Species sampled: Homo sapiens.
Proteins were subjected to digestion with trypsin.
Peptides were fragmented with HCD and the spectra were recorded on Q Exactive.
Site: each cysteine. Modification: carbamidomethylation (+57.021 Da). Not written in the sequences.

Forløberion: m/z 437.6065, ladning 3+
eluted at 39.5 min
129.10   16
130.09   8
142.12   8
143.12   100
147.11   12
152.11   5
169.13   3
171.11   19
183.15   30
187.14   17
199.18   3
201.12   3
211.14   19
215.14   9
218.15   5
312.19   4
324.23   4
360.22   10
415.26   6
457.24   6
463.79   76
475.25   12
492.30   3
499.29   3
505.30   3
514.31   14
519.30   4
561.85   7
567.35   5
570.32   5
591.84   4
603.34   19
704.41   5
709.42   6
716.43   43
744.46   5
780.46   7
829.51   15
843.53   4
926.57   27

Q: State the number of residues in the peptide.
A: Peptide length = 13 residues.

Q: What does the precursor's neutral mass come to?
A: From (m/z − 1.00728) × 3 we get 1309.798 Da.

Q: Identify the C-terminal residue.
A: Lysine [K].

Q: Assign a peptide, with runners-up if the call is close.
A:
#1 GLLTPIIKDAAAK (confident)

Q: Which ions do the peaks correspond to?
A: 147.11 [y1]; 218.15 [y2]; 360.22 [y4]; 475.25 [y5]; 603.34 [y6]; 716.43 [y7]; 829.51 [y8]; 415.26 [y8++]; 926.57 [y9]; 463.79 [y9++]; 514.31 [y10++]; 171.11 [b2]; 129.10 [y1-H2O]; 130.09 [y1-NH3]; 201.12 [y2-NH3]; 457.24 [y5-H2O]; 505.30 [y10-H2O++]; 561.85 [y11-H2O++]; 143.12 [a2]; 183.15 [PI-CO internal]; 187.14 [LT-CO internal]; 211.14 [PI internal]; 215.14 [LT internal]; 312.19 [LTP internal]; 324.23 [PII internal]; 567.35 [PIIKD internal]

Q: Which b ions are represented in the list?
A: b2.

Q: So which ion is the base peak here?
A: The signal at m/z 143.12 is annotated a2: the first 2 residues (GL), charge 1+, minus CO.

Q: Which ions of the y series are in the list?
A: y1, y2, y4, y5, y6, y7, y8, y9 and y10.

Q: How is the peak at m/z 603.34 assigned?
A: The peak at m/z 603.34 is y6: the last 6 residues (KDAAAK), charge 1+.